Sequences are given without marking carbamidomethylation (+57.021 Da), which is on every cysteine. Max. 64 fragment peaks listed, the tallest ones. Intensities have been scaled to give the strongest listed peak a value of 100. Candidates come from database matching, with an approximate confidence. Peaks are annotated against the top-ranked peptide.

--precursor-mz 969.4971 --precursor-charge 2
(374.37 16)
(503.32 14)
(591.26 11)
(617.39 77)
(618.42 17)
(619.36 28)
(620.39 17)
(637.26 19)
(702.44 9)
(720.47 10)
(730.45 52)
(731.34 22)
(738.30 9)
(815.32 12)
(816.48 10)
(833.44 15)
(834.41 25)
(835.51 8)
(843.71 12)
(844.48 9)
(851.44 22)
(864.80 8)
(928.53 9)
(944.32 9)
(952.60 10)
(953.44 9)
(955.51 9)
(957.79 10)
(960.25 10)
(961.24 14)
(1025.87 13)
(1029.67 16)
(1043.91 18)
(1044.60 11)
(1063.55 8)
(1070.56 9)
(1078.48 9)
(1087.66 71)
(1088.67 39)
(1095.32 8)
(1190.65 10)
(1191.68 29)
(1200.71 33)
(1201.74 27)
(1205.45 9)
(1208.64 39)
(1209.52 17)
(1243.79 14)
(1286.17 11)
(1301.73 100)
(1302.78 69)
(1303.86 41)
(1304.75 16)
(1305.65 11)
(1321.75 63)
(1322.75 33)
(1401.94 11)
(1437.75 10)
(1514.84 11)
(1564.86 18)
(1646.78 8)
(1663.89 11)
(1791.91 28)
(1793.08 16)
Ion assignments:
- 1301.73: y11
- 617.39: y5
- 1087.66: y9
- 1302.78: y11 iso1
- 1321.75: b11
- 730.45: y6
- 1088.67: y9 iso1
- 1208.64: b10
- 1200.71: y10
- 1322.75: b11 iso1
- 1191.68: b10-NH3
- 619.36: b5-H2O
- 1791.91: b15
- 1201.74: y10 iso1
- 834.41: b7-NH3
- 731.34: y6 iso1
- 851.44: b7
- 637.26: b5
- 1564.86: b13
- 1209.52: b10 iso1
- 618.42: y5 iso1
- 1793.08: b15 iso1
- 374.37: y3
- 833.44: b7-H2O
- 503.32: y4
- 1514.84: y13
- 1663.89: b14
- 720.47: b6-H2O
- 1190.65: b10-H2O
- 738.30: b6
- 1070.56: y9-NH3
- 1078.48: b9-NH3
- 955.51: y8-NH3
- 835.51: b7-NH3 iso1
- 1646.78: b14-NH3
- 1095.32: b9
Peptide candidates:
1. EFFNVTLDEIINEVQK (confidence 0.99)
Mods: none | Theoretical neutral mass: 1936.9782 Da | Share of listed intensity explained: 74% | Source protein: Bacteriophage T5 Orf172 DNA-binding domain-containing protein (B2M23_11170, A0AAC9QV25) | Residues: 411-426 | Protein's organism: Eubacterium limosum | Precursor neutral mass: 1936.980 Da

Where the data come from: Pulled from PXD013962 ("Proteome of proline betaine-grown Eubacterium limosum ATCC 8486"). Sample species: Eubacterium limosum. The sample: strain: ATCC 8486; material: cells; medium: defined medium with 50 mM proline betaine; treatment: growth substrate proline betaine. The sample was digested using trypsin. The instrument was Orbitrap Fusion. The fragment scans are low resolution (about ±0.5 m/z).